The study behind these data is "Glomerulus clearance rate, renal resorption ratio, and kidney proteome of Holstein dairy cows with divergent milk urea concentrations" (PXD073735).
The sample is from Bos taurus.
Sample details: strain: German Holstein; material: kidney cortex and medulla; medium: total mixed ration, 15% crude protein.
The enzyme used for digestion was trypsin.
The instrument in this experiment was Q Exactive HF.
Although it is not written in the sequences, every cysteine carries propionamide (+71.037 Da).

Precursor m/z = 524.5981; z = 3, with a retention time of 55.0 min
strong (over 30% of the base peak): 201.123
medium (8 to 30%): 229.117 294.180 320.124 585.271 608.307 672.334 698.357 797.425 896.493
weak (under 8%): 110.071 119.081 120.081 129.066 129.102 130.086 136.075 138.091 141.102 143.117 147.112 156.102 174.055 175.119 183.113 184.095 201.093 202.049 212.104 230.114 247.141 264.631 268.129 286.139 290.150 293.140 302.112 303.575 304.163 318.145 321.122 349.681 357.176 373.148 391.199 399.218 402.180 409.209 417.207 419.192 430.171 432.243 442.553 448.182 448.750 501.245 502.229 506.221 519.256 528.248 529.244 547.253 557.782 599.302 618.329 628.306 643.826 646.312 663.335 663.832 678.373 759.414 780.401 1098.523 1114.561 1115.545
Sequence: DLGATW(+31.99)VVLGHSER
Assignment confidence: 0.90
Modifications: dioxidation on W6 | Monoisotopic mass: 1570.7740 Da | Error: -1.0 ppm | Explained intensity: 75% | Source protein: Triosephosphate isomerase (TPI1, Q5E956) | Protein's organism: Bos taurus | Precursor neutral mass: 1570.772 Da
Ion assignments:
- 201.123: a2
- 797.425: y7
- 585.271: y5
- 698.357: y6
- 229.117: b2
- 896.493: y8
- 320.124: int. TW(+31.99)
- 672.334: y12^2+
- 608.307: y10^2+
- 286.139: b3
- 175.119: y1
- 419.192: int. TW(+31.99)V
- 391.199: y3
- 528.248: y4
- 448.182: int. GATW(+31.99)
- 1114.561: y9
- 663.832: y12-NH3^2+
- 230.114: int. GAT
- 663.335: y12-H2O^2+
- 318.145: int. W(+31.99)V
- 448.750: y8^2+
- 290.150: int. W(+31.99)V-CO
- 349.681: y6^2+
- 399.218: y7^2+
- 599.302: y10-H2O^2+
- 557.782: y9^2+
- 129.066: int. GA
- 357.176: b4
- 268.129: b3-H2O
- 643.826: y11^2+
- 304.163: y2
- 302.112: int. TW(+31.99)-H2O
- 780.401: y7-NH3
- 264.631: y4^2+
- 212.104: int. GAT-H2O
- 293.140: y5^2+
- 110.071: imm(H)